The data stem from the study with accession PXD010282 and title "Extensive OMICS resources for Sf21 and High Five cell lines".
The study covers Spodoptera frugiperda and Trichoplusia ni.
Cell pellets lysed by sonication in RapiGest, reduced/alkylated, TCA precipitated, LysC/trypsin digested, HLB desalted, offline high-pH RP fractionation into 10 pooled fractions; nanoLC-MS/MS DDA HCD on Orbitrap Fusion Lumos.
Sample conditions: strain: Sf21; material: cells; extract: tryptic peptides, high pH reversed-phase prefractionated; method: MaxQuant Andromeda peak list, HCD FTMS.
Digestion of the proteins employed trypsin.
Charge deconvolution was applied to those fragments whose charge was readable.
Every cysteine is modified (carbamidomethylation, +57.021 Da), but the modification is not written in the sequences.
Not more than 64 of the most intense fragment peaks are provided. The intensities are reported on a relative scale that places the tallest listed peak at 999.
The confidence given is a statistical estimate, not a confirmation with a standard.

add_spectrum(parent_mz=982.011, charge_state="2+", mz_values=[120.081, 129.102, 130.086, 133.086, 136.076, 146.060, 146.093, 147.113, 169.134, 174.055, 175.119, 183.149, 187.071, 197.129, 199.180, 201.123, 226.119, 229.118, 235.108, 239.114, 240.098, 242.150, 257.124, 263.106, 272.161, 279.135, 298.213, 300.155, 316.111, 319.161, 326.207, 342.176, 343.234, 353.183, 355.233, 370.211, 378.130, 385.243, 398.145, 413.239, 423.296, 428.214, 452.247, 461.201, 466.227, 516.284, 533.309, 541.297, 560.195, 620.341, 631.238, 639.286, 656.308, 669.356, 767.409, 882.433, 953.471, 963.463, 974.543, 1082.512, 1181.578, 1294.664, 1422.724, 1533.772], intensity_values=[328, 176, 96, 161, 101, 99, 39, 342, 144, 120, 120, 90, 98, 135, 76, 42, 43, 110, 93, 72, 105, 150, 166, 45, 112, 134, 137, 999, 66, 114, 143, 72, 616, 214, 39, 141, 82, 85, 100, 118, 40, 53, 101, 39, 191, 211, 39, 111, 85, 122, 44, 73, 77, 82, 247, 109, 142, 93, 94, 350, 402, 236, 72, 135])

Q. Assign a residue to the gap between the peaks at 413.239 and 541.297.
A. A residue mass of 128.059, that of glutamine (Q), matches the observed gap of 128.058.

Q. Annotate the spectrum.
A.
y(1): 147.113
y(3): 343.234
y(4): 533.309
y(5): 620.341
y(6): 767.409
y(7): 882.433
y(8): 953.471
y(9): 1082.512
y(10): 1181.578
y(11): 1294.664
y(12): 1422.724
b(2): 187.071
b(3): 300.155
b(4): 413.239
b(5): 541.297
b(6): 669.356
y(1)-H2O: 129.102
y(1)-NH3: 130.086
y(3)-NH3: 326.207
y(4)-NH3: 516.284
a(3): 272.161
a(4): 385.243
internal-PV-CO: 169.134
internal-PV: 197.129
internal-DL-CO: 201.123
internal-DL: 229.118
internal-FS: 235.108
internal-IQ: 242.150
internal-QQ: 257.124
internal-EAD: 316.111
internal-LIQ: 355.233
internal-IQQ: 370.211
immonium F: 120.081

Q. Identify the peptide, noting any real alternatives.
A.
1. ADLIQQLVEADFSW[Trp->Kynurenin]PVK [90%]

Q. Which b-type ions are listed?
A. b2, b3, b4, b5 and b6.